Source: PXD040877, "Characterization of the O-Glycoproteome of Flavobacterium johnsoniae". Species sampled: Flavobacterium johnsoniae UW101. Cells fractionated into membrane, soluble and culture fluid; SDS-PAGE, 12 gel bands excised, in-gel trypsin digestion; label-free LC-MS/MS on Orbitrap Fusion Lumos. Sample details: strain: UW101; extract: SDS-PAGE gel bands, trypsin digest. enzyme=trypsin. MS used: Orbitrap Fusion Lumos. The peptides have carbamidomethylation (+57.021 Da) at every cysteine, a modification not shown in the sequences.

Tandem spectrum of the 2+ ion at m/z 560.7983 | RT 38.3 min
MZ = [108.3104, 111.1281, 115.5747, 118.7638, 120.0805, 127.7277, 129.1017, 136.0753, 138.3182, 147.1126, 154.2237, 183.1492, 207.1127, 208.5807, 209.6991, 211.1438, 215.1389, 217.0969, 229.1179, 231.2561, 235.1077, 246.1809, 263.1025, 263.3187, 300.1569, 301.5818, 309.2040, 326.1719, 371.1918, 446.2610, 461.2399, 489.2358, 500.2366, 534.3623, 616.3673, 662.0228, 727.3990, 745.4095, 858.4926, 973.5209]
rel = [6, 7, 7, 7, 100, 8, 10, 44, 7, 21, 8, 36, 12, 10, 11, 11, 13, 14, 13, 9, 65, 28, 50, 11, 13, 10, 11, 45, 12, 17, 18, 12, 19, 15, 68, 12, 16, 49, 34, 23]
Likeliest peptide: FDLEGIAEVK
Confidence in the match: 99%
Close rivals: none found
Modified residues: none
Calculated monoisotopic mass: 1119.5812 Da
Bond coverage: 7 of 9
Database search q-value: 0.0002
Protein's organism: Flavobacterium johnsoniae
Residues the ladder does not order: G5-I6, A7-E8
Fragment matches:
  120.0805 immonium F
  616.3673 y6
  235.1077 a2
  263.1025 b2
  745.4095 y7
  858.4926 y8
  246.1809 y2
  973.5209 y9
  147.1126 y1
  446.2610 y4
  727.3990 y7-H2O
  229.1179 internal-DL
  300.1569 internal-LEG
  371.1918 internal-EGIA
  129.1017 y1-H2O